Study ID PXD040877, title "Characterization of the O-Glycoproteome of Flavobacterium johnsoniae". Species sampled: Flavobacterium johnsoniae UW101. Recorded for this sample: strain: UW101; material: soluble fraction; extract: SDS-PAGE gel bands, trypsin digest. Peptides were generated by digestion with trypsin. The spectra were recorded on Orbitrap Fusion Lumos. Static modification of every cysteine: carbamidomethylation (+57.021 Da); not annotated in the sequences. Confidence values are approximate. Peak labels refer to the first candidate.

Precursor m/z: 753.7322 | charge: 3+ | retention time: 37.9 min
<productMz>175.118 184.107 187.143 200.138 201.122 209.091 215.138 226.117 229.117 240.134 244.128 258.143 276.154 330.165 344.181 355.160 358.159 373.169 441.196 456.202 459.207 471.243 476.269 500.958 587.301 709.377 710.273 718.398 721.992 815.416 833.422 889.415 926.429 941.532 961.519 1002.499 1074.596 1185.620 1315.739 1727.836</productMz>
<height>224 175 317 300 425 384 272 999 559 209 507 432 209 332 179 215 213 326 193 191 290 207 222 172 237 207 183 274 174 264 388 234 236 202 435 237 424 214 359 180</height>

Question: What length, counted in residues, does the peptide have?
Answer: 19 amino acid residues.

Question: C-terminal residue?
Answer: K = lysine.

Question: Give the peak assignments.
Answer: y2 = 276.154 | y4 = 476.269 | y6 = 718.398 | y7 = 833.422 | y8 = 961.519 | y9 = 1074.596 | y11 = 1315.739 | b2 = 244.128 | b3 = 373.169 | b5 = 587.301 | b7 = 815.416 | y2-H2O = 258.143 | b2-H2O = 226.117 | b3-H2O = 355.160 | b4-H2O = 456.202 | internal-TI-CO = 187.143 | internal-TV = 201.122 | internal-TI = 215.138 | internal-ID = 229.117 | internal-TID = 330.165 | internal-ETI = 344.181 | internal-DIE = 358.159 | internal-ETID = 459.207 | internal-IDIE = 471.243

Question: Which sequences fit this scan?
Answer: DKETIDIELQLKDLETVEK
Match confidence: 99%

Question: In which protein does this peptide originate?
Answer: Ribosome-binding ATPase YchF (ychF, A5FH20), residues 122 to 140.